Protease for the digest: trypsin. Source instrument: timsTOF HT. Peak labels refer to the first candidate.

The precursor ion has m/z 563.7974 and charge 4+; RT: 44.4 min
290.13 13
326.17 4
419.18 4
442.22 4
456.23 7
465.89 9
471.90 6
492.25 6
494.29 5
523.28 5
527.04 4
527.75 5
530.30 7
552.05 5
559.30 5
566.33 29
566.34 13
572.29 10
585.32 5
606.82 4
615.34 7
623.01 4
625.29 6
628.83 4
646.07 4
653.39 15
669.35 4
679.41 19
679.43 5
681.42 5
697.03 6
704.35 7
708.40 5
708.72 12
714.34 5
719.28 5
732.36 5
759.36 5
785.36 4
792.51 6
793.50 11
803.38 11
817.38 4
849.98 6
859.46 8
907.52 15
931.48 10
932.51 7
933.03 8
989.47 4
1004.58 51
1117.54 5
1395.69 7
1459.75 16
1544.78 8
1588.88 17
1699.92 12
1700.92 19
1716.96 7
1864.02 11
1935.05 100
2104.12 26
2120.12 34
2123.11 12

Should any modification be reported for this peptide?
Negative.

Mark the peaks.
566.33 y5 | 679.41 y6 +I | 907.52 y8 +DI | 1004.58 y9 +P | 1588.88 y14 | 530.30 y14³⁺ | 1716.96 y15 +Q | 1864.02 y16 +F | 932.51 y16²⁺ | 1935.05 y17 +A | 1699.92 y15-NH3 | 849.98 y15-H2O²⁺ | 2104.12 y18-NH3 | 290.13 a2 | 559.30 p-H2O⁴⁺ | 326.17 int(PDI) | 1700.92 y15-NH3 isotope

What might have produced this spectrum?
MWAFQHFTAKPDIISFGKK
Probability: 0.99

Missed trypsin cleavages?
Yes; the enzyme missed 1, after K18.